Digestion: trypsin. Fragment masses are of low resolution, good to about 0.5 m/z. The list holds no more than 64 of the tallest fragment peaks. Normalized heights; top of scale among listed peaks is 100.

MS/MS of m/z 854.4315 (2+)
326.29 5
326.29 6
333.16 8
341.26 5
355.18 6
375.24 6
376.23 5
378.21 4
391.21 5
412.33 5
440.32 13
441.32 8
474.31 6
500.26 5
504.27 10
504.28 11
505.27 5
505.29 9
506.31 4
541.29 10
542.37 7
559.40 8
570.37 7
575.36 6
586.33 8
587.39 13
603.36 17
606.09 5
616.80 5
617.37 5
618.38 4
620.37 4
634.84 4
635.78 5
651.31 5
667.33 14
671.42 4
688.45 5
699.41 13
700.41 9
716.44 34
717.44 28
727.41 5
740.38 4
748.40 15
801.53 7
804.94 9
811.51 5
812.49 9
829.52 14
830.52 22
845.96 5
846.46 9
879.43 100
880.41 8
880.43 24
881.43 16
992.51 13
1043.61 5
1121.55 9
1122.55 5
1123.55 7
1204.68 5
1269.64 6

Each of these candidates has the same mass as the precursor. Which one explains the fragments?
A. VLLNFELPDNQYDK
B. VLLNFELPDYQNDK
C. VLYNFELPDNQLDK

B
Totals of matched b and y ions: 12 for A, 15 for B and 7 for C.

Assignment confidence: 99%
Peak identities: y7 879.43, b6 716.44, y12++ 748.40, y5 667.33, b7 829.52, b4 440.32, y8 992.51, b5 587.39, b6-NH3 699.41, y4 504.28, y13++ 804.94, b7-NH3 812.49, y9 1121.55, a5 559.40, y7 isotope 880.41, a7 801.53, b5-NH3 570.37, b3 326.29, y3 376.23, a6 688.45, y9 isotope 1122.55, b7-H2O 811.51, y4 isotope 505.27, a4 412.33, b10 1204.68, y10++ 634.84